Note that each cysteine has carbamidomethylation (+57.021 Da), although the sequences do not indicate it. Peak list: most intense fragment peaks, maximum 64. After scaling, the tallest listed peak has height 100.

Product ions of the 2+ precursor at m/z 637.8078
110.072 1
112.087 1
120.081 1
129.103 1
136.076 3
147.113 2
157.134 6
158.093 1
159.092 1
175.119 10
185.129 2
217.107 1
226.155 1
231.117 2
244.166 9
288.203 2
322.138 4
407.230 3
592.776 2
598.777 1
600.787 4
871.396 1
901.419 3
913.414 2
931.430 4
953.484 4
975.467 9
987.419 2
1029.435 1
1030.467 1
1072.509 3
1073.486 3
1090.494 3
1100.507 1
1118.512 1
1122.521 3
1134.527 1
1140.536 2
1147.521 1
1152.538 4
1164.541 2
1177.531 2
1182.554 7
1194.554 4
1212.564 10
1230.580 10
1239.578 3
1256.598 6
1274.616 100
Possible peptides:
1. ALDTYWSQLR plus a sodium ion in place of a proton (+21.982 Da), site not determined - speculative
Neutral mass: 1273.601 Da
Annotated peaks:
175.119,y1
288.203,y2
953.484,y7
1090.494,y8
185.129,b2
322.138,b3
987.419,b8
1100.507,b9
158.093,y1-NH3
157.134,a2
1072.509,a9
1274.616,prec
112.087,imm. R-NH3
136.076,imm. Y
159.092,imm. W

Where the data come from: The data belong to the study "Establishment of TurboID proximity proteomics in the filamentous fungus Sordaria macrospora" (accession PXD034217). The sample analysed here came from Sordaria macrospora. The enzyme used for digestion was trypsin. Acquisition was done on Q Exactive HF. The software merged each recognised isotope cluster into one peak at charge 1.